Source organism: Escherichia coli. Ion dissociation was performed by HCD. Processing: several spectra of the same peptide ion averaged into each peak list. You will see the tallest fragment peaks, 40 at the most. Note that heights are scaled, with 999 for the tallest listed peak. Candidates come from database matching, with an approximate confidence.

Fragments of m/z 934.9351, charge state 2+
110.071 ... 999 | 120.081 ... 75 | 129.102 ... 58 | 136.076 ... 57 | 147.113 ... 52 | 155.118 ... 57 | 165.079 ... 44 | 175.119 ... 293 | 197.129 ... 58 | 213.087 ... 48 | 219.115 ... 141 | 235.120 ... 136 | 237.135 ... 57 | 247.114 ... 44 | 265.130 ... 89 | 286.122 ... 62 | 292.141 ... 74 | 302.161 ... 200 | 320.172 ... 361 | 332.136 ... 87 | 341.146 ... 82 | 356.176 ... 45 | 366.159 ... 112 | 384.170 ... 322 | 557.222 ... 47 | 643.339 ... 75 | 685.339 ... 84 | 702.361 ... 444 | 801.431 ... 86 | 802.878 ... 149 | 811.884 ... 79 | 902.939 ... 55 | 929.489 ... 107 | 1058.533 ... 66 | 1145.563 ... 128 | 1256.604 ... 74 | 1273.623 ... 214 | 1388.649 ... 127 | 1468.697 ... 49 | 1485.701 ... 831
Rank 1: M[Oxidation]VHPDQSEQVPGMIER
Confidence: 0.99
PTMs: oxidation on M1 | Elemental formula: C77H125N23O27S2 | Calculated monoisotopic mass: 1867.8557 Da | Bond coverage: 10 of 15 | Protein match: Small ribosomal subunit protein bS6 (rpsF, P02358) | Protein's organism: Escherichia coli | Stretches of unproven order: M1-V2, P11-E15
Fragment matches:
110.071 Imm-H
175.119 y1
197.129 int VP
213.087 int PD
219.115 a2
235.120 int HP
237.135 int VH
247.114 b2
286.122 int PGM
320.172 b3-64
341.146 int PDQ
356.176 a3
366.159 b3-18
384.170 b3
557.222 int PDQSE
685.339 y6-17
702.361 y6
801.431 y7
802.878 y14-18^2+
811.884 y14^2+
902.939 parent-64^2+
929.489 y8
1058.533 y9
1145.563 y10
1256.604 y11-17
1273.623 y11
1388.649 y12
1485.701 y13